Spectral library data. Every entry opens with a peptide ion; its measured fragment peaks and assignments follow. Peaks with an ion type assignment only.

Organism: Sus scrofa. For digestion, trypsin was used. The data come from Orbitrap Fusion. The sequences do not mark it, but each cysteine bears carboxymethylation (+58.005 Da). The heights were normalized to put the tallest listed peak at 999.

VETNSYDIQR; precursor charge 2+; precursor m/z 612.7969
```text
136.077|421 imm Y
175.120|555 y1
201.126|679 a2
229.121|513 b2
303.177|319 y2
416.268|380 y3
531.292|225 y4
603.807|363 prec-H2O^2
694.363|383 y5
781.393|828 y6
895.437|429 y7
979.466|159 y8-NH3
996.488|999 y8
1125.533|152 y9
```
Probability correct: 0.99